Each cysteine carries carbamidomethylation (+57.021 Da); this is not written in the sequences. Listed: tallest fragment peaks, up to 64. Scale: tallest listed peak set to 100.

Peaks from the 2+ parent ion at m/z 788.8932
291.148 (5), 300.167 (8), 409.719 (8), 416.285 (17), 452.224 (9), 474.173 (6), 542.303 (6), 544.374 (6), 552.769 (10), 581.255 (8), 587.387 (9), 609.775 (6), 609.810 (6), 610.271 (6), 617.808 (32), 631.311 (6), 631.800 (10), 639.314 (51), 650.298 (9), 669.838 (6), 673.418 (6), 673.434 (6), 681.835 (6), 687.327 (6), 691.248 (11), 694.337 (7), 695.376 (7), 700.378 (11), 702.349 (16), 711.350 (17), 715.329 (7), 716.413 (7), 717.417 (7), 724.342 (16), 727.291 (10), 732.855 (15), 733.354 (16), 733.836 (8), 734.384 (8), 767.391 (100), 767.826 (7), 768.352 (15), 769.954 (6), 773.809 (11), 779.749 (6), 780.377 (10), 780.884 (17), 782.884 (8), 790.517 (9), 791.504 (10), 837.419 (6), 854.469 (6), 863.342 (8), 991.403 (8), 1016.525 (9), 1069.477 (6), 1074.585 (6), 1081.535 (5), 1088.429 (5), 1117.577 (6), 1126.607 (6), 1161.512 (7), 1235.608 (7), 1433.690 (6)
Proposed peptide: no confident match

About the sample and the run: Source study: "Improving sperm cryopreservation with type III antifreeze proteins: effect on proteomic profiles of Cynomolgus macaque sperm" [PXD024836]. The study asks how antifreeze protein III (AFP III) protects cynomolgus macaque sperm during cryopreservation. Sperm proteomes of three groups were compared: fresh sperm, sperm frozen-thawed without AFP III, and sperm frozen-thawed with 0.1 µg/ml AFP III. Conditions of this sample: organism: Macaca fascicularis; material: sperm. Cleavage enzyme: trypsin. MS/MS acquired on timsTOF Pro.